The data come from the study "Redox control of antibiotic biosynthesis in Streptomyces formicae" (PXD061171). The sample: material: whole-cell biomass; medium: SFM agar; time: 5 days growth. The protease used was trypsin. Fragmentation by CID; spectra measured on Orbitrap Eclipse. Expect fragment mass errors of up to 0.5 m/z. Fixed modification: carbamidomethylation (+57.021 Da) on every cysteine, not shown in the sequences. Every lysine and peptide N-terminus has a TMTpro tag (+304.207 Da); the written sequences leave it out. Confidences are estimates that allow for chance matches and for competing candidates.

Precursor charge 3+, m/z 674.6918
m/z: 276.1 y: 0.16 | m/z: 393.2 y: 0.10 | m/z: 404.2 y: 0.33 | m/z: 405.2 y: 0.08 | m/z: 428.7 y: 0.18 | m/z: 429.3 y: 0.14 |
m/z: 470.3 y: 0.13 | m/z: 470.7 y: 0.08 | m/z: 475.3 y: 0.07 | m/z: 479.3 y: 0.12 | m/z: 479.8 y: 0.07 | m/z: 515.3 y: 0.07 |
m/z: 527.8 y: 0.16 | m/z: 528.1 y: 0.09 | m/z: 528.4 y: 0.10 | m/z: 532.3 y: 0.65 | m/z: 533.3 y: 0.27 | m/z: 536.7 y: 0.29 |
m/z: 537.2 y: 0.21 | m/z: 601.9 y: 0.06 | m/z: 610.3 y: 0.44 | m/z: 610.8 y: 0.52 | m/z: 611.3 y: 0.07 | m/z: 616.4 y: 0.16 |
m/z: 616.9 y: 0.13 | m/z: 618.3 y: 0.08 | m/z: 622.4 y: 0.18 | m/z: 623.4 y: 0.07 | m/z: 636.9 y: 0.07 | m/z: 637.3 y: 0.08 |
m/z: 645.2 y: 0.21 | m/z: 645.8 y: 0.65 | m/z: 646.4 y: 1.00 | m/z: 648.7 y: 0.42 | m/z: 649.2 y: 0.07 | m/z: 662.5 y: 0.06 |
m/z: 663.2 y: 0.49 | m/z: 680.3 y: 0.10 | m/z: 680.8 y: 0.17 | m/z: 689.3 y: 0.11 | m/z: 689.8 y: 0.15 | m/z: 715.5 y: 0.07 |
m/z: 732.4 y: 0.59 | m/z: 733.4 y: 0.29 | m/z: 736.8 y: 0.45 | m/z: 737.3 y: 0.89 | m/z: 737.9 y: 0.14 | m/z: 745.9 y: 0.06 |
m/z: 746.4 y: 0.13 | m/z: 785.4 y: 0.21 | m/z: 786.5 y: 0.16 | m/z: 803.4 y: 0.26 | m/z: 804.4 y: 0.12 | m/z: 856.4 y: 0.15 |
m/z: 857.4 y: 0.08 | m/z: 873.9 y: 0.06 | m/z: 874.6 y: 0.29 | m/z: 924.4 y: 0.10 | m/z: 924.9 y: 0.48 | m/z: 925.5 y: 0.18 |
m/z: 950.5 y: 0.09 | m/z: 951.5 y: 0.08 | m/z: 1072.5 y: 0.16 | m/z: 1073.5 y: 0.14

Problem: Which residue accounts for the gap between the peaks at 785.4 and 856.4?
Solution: The spacing comes out at 71.0. That corresponds to alanine (A), residue mass 71.0.

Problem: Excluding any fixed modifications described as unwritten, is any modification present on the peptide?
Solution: None to report.

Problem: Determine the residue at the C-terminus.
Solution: R = arginine.

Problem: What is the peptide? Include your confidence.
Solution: AVFYATDFASLQQTR, confident, 99%

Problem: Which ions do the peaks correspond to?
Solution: 276.1 (y2+), 393.2 (y7-H2O++ or b4++), 404.2 (y3+), 405.2 (y3+ isotope), 475.3 (b2+), 515.3 (y4-NH3+), 527.8 (b7-H2O++), 532.3 (y4+), 536.7 (b7++), 610.8 (b8++), 622.4 (b3+), 623.4 (b3+ isotope), 636.9 (b9-H2O++), 645.2 (y5+), 645.8 (b9++), 680.3 (b10-H2O++), 689.8 (b10++), 732.4 (y6+), 733.4 (y6+ isotope), 736.8 (b11-H2O++), 746.4 (b11++), 785.4 (b4+), 803.4 (y7+), 804.4 (y7+ isotope), 856.4 (b5+), 857.4 (b5+ isotope), 873.9 (b13++), 924.9 (b14++), 950.5 (y8+), 1072.5 (b7+), 1073.5 (b7+ isotope)

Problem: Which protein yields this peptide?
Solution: Oligopeptide ABC transporter, periplasmic oligopeptide-binding protein OppA (KY5_5630, A0A291QGG7), residues 346 to 360.

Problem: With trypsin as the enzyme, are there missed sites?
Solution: No missed cleavages.

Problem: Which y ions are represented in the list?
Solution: y2, y3, y4, y5, y6, y7 and y8.